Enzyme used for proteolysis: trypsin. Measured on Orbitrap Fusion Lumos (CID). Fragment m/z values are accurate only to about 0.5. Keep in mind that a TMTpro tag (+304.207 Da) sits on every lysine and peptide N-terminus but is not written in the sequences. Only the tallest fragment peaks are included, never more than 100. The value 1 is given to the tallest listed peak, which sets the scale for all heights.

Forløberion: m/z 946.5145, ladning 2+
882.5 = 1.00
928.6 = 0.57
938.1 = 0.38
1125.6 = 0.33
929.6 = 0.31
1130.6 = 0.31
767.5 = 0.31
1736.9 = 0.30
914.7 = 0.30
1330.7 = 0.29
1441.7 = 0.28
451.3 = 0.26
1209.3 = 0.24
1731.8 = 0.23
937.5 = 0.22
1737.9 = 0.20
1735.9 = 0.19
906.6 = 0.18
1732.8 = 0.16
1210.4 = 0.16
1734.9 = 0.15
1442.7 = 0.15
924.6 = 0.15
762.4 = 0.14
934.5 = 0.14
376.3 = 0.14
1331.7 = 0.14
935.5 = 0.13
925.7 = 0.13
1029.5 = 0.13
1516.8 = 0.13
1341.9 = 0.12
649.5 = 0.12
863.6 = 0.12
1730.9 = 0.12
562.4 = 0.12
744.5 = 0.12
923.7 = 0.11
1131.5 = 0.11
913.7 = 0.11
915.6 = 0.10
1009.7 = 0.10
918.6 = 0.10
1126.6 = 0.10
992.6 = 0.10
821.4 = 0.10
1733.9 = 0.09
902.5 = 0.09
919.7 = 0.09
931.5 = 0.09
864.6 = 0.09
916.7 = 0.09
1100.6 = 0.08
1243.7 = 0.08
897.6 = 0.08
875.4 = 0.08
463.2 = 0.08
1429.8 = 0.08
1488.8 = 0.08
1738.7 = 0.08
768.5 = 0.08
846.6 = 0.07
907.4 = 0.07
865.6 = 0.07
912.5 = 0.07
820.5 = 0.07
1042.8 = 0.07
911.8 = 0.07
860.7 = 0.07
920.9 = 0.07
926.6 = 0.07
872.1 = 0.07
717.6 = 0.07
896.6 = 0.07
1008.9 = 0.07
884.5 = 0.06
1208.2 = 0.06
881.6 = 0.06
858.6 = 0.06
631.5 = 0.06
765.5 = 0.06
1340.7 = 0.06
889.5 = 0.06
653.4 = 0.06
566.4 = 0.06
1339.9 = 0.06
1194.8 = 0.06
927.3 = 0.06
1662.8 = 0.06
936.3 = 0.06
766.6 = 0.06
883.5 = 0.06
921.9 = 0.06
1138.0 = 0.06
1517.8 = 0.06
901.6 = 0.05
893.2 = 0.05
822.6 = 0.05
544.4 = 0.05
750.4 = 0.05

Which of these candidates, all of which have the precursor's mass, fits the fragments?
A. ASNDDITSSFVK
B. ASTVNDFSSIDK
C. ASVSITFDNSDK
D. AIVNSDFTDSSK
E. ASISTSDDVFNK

ASVSITFDNSDK, listed as C. Ion matches (b and y): 7 for A, 9 for B, 19 for C, 4 for D and 7 for E.

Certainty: 99%
What each peak is: 376.3 (b1) | 451.3 (y1) | 463.2 (b2) | 544.4 (b3-H2O) | 562.4 (b3) | 566.4 (y2) | 631.5 (b4-H2O) | 649.5 (b4) | 653.4 (y3) | 744.5 (b5-H2O) | 750.4 (y4-NH3) | 762.4 (b5) | 767.5 (y4) | 768.5 (y4 13C) | 863.6 (b6) | 882.5 (y5) | 883.5 (y5 13C) | 937.5 (parent-H2O++) | 992.6 (b7-H2O) | 1029.5 (y6) | 1125.6 (b8) | 1126.6 (b8 13C) | 1130.6 (y7) | 1131.5 (y7 13C) | 1243.7 (y8) | 1330.7 (y9) | 1331.7 (y9 13C) | 1429.8 (y10) | 1441.7 (b11) | 1442.7 (b11 13C) | 1516.8 (y11) | 1517.8 (y11 13C)